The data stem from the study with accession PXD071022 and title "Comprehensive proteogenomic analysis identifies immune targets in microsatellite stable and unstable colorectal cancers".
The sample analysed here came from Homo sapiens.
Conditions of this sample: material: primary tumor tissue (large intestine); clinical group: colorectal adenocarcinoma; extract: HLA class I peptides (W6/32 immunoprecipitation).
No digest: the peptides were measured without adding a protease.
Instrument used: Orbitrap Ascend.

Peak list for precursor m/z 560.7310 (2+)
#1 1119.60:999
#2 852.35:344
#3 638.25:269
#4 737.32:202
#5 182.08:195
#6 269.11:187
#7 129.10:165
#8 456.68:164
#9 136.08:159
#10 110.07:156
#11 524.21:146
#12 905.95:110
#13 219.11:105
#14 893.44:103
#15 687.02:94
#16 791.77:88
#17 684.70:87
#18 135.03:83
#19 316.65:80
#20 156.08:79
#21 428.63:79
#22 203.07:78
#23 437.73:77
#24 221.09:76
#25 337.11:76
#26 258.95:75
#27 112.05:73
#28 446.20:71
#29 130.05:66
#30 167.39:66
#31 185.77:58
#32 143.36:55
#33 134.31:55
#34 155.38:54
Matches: {"HEEQNVDSY": "99%"}
Calculated monoisotopic mass: 1119.4469 Da
Explained intensity: 35%
Backbone bonds with an ion: 5 of 8
Protein match: Alpha-soluble NSF attachment protein (NAPA, P54920)
Residues: 251-259
Protein's organism: Homo sapiens
Order taken from the database: H1-Q4
Fragment ions:
182.08  y1
269.11  y2
524.21  b4
638.25  b5
737.32  b6
852.35  b7
110.07  immonium H
136.08  immonium Y